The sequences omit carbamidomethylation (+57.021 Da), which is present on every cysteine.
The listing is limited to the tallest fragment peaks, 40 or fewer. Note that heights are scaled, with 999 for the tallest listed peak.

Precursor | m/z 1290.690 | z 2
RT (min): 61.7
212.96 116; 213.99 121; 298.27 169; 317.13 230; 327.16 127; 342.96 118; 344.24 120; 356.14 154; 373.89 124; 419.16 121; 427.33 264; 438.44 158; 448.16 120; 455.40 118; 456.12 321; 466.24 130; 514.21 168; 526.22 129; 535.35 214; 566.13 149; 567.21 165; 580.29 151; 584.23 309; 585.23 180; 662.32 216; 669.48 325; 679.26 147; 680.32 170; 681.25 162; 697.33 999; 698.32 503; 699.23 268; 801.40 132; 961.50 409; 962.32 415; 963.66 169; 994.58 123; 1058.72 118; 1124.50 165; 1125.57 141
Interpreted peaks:
* 697.33 = b6
* 698.32 = b6 M+1
* 961.50 = y9
* 584.23 = b5
* 427.33 = a4
* 317.13 = y3
* 535.35 = y5
* 680.32 = b6-NH3
* 1124.50 = y10
* 567.21 = b5-NH3
* 356.14 = b3
* 679.26 = b6-H2O
* 1125.57 = y10 M+1
* 994.58 = b9
* 213.99 = a2
* 448.16 = y4
Candidates, best first:
1. KLNVELPLSEVFSYPTVESMAVK - almost certain
PTMs: none
Formula: C118H190N26O36S
Calculated monoisotopic mass: 2579.3557 Da
Intensity explained: 50%
Backbone bonds with an ion: 9 of 22
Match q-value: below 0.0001
Protein: Plipastatin synthase subunit B (ppsB, P39846)
Position in protein: 1013-1035
Organism: Bacillus subtilis
Order taken from the database: K1-N3, V4-E5, P7-S9, E10-S13, P15-E18, A21-K23

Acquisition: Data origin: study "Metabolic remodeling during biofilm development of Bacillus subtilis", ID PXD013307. Taxonomy: Bacillus subtilis subsp. subtilis NCIB 3610 = ATCC 6051 = DSM 10. Proteins were proteolysed with trypsin. Ions fragmented via HCD. Expect fragment mass errors of up to 0.5 m/z.